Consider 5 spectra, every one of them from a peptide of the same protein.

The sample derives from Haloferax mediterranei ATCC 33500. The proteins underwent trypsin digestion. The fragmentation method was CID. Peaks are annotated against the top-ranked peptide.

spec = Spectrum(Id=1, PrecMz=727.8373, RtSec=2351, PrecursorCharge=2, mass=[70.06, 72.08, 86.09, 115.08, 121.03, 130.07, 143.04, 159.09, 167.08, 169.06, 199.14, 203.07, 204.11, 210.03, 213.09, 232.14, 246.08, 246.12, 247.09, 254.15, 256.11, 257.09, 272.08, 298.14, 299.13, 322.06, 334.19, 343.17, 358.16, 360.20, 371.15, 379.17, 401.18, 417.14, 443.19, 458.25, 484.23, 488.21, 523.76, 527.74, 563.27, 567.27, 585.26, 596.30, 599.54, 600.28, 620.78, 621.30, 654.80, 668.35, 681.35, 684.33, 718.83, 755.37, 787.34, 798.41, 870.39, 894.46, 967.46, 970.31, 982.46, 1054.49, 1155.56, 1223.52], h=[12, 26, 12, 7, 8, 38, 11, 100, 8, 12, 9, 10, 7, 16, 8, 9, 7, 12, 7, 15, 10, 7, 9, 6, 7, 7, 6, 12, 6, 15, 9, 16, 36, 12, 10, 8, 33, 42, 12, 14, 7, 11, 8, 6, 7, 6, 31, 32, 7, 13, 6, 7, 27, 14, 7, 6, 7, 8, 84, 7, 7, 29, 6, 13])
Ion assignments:
ion	m/z
y2 +GR	232.14
y3 +Q	360.20
y6 +PNP	668.35
y7 +S	755.37
y8 +D	870.39
y9 +P	967.46
y9^2	484.23
y10 +S	1054.49
y10^2	527.74
y11^2 +W	620.78
b3 +VDW	401.18
b4 +S	488.21
b5 +P	585.26
b7 +DS	787.34
b11	1223.52
y3-NH3	343.17
precursor-H2O^2	718.83
internal-DS	203.07
internal-SPN	299.13
immonium P	70.06
immonium V	72.08
immonium W	159.09
Hits: {"VDWSPDSPNPQGR": "99%"}

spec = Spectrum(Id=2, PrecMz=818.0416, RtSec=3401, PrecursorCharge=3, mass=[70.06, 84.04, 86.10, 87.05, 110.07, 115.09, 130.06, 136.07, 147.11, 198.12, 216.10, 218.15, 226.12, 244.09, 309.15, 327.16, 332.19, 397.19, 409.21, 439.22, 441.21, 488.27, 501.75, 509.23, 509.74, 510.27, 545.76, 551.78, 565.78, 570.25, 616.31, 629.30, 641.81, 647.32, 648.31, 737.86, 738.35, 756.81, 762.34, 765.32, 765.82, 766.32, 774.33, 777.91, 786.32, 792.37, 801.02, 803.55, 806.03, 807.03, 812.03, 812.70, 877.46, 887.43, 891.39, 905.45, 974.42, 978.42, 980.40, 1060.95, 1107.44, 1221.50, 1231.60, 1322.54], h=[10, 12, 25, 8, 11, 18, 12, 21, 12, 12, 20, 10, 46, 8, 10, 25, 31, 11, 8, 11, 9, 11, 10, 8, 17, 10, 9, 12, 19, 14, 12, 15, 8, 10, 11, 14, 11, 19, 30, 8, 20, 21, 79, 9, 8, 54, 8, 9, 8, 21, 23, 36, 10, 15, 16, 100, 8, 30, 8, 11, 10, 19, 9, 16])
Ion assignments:
ion	m/z
y1 +K	147.11
y2 +A	218.15
y3 +N	332.19
y5 +WE	647.32
y6 +D	762.34
y7 +E	891.39
y8 +S	978.42
y9 +E	1107.44
y10 +N	1221.50
y11 +T	1322.54
y13^2 +PQ	774.33
b6	629.30
b7 +Y	792.37
b8 +L	905.45
b9^2 +P	501.75
b10^2 +Q	565.78
b11 +T	1231.60
b11^2	616.31
b13^2 +NE	737.86
b18^2	1060.95
y13-H2O^2	765.32
y13-NH3^2	765.82
b8-H2O	887.43
a8	877.46
precursor-H2O^3	812.03
internal-PQ-CO	198.12
internal-TN	216.10
internal-PQ	226.12
internal-PQT-H2O	309.15
internal-PQT	327.16
internal-PQTN	441.21
internal-PQTNE	570.25
immonium P	70.06
immonium E-H2O	84.04
immonium L/I	86.10
immonium H	110.07
immonium Y	136.07
y13-NH3^2+i	766.32
Hits: {"ITGHGYYLPQTNESEDWENAK": "99%"}

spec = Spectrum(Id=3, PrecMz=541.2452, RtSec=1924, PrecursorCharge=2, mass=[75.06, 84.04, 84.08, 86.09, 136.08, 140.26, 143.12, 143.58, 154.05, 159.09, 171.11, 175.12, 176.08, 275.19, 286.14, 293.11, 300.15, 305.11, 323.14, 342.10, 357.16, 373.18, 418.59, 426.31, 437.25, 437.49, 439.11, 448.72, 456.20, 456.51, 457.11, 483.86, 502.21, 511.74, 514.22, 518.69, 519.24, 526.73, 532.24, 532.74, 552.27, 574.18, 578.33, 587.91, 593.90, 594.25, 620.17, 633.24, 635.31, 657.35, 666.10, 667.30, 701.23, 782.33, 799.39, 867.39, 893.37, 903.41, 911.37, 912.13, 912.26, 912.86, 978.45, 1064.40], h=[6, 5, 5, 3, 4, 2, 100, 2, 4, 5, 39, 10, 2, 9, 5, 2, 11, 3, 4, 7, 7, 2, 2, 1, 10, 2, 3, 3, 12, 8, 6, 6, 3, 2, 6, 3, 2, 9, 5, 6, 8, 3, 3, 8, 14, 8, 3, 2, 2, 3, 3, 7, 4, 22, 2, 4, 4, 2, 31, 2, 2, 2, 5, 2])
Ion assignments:
ion	m/z
y1 +R	175.12
y3 +YV	437.25
y4 +D	552.27
y5 +D	667.30
y6 +D	782.33
y7 +E	911.37
y7^2	456.20
b2 +GI	171.11
b3 +E	300.15
y7-H2O	893.37
a2	143.12
precursor-H2O^2	532.24
precursor-NH3^2	532.74
immonium E-H2O	84.04
immonium L/I	86.09
immonium Y	136.08
Hits: {"GIEDDDYVR": "99%"}

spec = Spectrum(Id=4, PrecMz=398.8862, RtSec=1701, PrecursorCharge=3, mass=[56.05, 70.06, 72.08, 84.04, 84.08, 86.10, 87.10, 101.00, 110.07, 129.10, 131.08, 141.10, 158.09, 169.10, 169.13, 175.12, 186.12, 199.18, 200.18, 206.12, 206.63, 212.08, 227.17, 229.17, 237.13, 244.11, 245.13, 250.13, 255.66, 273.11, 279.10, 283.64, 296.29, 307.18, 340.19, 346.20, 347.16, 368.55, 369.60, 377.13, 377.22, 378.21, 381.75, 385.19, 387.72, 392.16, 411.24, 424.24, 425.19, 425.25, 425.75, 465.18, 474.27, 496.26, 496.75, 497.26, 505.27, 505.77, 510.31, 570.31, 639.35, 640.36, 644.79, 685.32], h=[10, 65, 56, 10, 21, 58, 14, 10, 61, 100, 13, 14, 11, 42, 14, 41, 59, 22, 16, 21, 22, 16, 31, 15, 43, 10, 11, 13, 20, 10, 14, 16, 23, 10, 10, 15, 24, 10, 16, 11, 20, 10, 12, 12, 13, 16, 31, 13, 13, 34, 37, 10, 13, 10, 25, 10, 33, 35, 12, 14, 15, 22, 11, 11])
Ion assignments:
ion	m/z
y1 +R	175.12
y3 +HV	411.24
y3^2	206.12
y4 +V	510.31
y4^2	255.66
y5 +E	639.35
y7^2 +PL	425.25
y8^2 +C(cam)	505.27
b2 +GK	186.12
b6	685.32
y1-NH3	158.09
y8-H2O^2	496.26
y8-NH3^2	496.75
b2-NH3	169.10
b4-H2O	425.19
internal-VH	237.13
internal-PLE	340.19
immonium P	70.06
immonium V	72.08
immonium E-H2O	84.04
immonium L/I	86.10
immonium H	110.07
y8^2+i	505.77
Hits: {"GKC(cam)PLEVHVR": "99%"}

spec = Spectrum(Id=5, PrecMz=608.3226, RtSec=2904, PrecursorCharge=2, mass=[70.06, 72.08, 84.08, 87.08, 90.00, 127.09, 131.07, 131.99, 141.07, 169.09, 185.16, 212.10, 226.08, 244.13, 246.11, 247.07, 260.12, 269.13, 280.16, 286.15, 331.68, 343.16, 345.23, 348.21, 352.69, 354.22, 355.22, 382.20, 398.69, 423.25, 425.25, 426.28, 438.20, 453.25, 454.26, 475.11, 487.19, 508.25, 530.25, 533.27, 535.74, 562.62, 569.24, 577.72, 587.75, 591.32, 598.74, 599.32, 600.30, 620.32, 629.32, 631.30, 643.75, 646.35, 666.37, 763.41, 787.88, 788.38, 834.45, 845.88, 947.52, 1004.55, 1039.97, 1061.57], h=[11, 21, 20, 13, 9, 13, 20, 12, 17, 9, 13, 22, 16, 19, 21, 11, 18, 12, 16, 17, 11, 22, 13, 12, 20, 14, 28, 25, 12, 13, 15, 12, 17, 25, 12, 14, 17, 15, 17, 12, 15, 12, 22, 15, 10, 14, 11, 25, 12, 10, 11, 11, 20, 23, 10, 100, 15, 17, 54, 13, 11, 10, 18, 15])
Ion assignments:
ion	m/z
y3 +IGR	345.23
y6 +SYA	666.37
y7 +P	763.41
y8 +A	834.45
y9 +I	947.52
y10 +G	1004.55
y11 +G	1061.57
b3 +GPG	212.10
b4 +G	269.13
b5 +I	382.20
b6 +A	453.25
a2	127.09
a5	354.22
a6	425.25
precursor-H2O^2	599.32
immonium P	70.06
Hits: {"GPGGIAPSYAIGR": "90%"}

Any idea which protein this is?
Dimethyl sulfoxide reductase (dmsA, I3R6N6).

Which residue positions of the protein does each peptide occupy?
GKCPLEVHVR (69-78), VDWSPDSPNPQGR (122-134), ITGHGYYLPQTNESEDWENAK (211-231), GPGGIAPSYAIGR (415-427), GIEDDDYVR (728-736).

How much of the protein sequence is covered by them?
Covered residues: 66/829 (8%).